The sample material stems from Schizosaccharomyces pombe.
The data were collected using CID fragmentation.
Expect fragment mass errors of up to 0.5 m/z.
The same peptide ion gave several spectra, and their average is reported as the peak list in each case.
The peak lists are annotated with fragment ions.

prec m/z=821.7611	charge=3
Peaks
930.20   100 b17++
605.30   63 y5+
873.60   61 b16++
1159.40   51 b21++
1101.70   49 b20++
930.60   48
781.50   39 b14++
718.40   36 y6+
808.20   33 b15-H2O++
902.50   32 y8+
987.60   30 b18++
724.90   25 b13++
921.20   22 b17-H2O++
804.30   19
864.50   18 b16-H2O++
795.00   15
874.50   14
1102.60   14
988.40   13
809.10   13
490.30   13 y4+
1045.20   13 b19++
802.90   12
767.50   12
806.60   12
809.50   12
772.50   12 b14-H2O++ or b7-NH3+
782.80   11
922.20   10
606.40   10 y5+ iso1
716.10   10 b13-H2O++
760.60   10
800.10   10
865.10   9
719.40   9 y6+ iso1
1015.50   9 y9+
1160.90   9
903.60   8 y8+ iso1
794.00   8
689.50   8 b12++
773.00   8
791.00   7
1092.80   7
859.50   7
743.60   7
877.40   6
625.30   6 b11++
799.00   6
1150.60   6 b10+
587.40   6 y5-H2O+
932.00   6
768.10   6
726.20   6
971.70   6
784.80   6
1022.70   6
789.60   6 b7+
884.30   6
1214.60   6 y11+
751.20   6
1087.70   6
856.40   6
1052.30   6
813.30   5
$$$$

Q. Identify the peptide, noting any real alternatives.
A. FSPDKVDTM(+15.99)IVQAIALLDDLDK
Chance of being right: 99%
Not ruled out: none